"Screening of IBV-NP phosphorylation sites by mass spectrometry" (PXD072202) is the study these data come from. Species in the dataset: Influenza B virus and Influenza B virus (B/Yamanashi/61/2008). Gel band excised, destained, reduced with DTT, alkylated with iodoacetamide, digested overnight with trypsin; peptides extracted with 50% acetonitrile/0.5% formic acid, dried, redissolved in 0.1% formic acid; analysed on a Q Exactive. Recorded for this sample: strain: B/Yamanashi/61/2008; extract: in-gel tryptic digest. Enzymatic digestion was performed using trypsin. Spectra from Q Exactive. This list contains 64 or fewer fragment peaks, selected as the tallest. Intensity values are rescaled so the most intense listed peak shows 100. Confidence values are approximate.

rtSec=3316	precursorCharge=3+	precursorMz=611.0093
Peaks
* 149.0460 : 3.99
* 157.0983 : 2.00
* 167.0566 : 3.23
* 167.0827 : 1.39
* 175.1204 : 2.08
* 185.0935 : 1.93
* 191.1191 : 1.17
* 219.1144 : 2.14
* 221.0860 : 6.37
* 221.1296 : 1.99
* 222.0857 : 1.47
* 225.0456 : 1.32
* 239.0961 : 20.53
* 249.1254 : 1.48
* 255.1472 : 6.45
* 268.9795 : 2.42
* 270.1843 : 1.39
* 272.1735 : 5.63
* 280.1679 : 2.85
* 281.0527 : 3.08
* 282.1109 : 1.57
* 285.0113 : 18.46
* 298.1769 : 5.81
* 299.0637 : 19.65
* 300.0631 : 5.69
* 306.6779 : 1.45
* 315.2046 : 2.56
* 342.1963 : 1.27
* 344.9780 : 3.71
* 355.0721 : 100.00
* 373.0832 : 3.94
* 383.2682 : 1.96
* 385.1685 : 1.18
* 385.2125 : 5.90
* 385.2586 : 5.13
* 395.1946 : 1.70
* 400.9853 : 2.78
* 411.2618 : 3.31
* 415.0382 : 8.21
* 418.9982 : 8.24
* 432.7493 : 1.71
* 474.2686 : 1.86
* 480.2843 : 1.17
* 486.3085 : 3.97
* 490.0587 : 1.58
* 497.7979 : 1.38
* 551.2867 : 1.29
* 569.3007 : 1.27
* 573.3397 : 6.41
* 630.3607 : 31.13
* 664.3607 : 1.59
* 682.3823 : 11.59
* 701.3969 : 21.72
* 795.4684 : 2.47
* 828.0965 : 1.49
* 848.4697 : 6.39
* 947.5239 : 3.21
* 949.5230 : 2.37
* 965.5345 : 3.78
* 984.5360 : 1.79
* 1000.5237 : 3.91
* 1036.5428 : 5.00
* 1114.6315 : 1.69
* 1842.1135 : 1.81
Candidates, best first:
- VGLDPSLISTFAGSTIPR (toss-up)
- VGLDPSLISTFAGSTLPR (toss-up)
Precursor neutral mass: 1830.006 Da
Fragment matches (best match):
y_1+: 175.1204
y_2+: 272.1735
y_3+: 385.2586
y_4+: 486.3085
y_5+: 573.3397
y_6+: 630.3607
y_7+: 701.3969
y_8+: 848.4697
y_9+: 949.5230
y_10+: 1036.5428
b_2+: 157.0983
b_3+: 270.1843
b_4+: 385.2125
b_6+: 569.3007
b_7+: 682.3823
b_8+: 795.4684
y_2-NH3+: 255.1472
y_6-H2O++: 306.6779
y_7-H2O++: 342.1963
b_6-H2O+: 551.2867
b_10-H2O+: 965.5345
PSL-H2O internal: 280.1679
PSL internal: 298.1769
PSLI internal: 411.2618